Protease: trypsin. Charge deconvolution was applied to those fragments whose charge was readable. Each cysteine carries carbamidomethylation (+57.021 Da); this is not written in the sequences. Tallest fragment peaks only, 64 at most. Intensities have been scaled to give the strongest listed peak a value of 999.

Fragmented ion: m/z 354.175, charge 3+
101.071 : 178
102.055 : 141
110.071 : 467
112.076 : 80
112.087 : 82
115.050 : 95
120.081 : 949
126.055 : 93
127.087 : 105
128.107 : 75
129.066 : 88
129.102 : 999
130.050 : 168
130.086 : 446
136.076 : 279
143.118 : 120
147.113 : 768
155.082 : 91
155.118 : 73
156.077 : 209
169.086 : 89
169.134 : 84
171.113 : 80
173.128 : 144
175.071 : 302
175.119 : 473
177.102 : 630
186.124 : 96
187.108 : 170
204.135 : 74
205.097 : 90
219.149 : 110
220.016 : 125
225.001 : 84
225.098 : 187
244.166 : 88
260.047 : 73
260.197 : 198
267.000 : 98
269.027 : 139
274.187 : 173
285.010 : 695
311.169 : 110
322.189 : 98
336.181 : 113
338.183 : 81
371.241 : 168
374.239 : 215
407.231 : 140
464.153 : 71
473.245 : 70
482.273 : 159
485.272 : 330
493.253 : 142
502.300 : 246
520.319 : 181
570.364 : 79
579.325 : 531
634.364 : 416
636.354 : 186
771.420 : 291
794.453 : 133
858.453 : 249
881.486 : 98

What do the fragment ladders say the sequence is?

Precursor at m/z 354.175 and 3+, hence neutral mass 1059.503 Da.

With water plus a proton (19.018) as the starting point, the y ladder from the C-terminus reads:
y1 147.113: +128.095 = K
y2 260.197: +113.084 = L/I
y3 407.231: +147.034 = M(+15.99)
y4 520.319: +113.088 = L/I
y5 634.364: +114.045 = N
y6 771.420: +137.056 = H
y7 858.453: +87.033 = S
Beyond the last y ion, up to the whole peptide (MH+): 202.06 = possibly D + S (order not shown)

Result: <gap 202.06>SHNLM[Oxidation]LK, incomplete where a mass is shown. L stands for leucine or isoleucine, which have the same mass.

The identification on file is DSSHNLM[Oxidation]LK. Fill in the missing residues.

Gap 202.06 -> DS (202.059)
Total: 1059.502 Da calculated, 1059.503 Da from the precursor.

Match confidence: confident
Interpreted peaks: {"110.07": "imm H", "129.10": "y1-H2O", "130.09": "y1-NH3", "147.11": "y1", "175.07": "a2", "260.20": "y2", "407.23": "y3", "473.25": "y8 2+", "520.32": "y4", "570.36": "y5-CH4SO", "634.36": "y5", "771.42": "y6", "794.45": "y7-CH4SO", "858.45": "y7", "881.49": "y8-CH4SO"}